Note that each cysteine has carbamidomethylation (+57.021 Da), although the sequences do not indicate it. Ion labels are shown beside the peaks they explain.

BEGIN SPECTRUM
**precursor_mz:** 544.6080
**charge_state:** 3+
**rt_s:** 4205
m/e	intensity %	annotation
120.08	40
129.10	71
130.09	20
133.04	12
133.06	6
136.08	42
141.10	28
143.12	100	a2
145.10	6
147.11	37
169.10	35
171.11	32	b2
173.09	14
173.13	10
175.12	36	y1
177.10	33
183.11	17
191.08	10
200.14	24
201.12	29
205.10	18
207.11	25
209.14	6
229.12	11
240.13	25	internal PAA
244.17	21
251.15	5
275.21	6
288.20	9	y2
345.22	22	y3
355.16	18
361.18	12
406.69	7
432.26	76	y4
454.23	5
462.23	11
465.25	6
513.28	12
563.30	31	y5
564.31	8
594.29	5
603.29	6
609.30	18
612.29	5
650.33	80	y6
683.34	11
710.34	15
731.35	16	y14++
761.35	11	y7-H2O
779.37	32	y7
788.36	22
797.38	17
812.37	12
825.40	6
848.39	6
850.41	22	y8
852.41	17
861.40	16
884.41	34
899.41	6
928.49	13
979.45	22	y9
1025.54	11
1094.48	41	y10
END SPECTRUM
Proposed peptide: AVPAAKDEAESMSGLR - confident, 99%
Modifications: none
Molecular formula: C67H114N20O25S
Calculated monoisotopic mass: 1630.7985 Da
Cleavages seen: 11 of 15
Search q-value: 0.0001
Source protein: Myosin phosphatase Rho-interacting protein (Mprip, Q5SWZ5)
Measured neutral mass: 1630.802 Da
Residues whose order the peaks leave open: A1-V2, P3-K6

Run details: Taxonomy: Mus musculus. Sample conditions: material: whole brain lysate immunoprecipitate; treatment: control IgG IP; extract: gel plug in-gel tryptic digest. Protein cleavage by trypsin. MS/MS on Q Exactive Plus, fragmentation by HCD.